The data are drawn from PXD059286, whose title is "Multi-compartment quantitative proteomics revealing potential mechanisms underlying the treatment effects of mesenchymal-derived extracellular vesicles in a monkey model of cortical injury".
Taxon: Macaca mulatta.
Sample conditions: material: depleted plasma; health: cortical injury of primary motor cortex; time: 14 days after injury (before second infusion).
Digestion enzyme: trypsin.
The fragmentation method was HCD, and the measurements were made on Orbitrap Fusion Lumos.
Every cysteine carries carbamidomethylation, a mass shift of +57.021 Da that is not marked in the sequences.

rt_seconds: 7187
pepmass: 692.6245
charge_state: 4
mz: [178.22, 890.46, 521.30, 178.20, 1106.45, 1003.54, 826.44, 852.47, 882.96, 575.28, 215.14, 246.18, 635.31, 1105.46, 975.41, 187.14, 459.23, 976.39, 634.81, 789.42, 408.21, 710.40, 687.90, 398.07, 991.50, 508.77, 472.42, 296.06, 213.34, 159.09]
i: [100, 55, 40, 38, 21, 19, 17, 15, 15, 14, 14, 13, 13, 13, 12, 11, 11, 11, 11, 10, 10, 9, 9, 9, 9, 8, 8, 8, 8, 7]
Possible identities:
1. NRHLPSETVDFLKNILTSNNIDVK	high
Modifications: none | Share of listed intensity explained: 40% | Backbone bonds with an ion: 8 of 23 | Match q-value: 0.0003 | Source protein: Apolipoprotein D (APOD, F7FST1) | Protein positions: 152-175 | Taxon: Macaca mulatta | Neutral mass: 2766.469 Da
Labelled peaks:
- 246.18: y2
- 408.21: b3
- 459.23: b8-H2O++
- 508.77: b9-H2O++
- 521.30: b4
- 575.28: b10++
- 789.42: y7
- 826.44: b14++
- 882.96: b15++
- 890.46: y8
- 1003.54: y9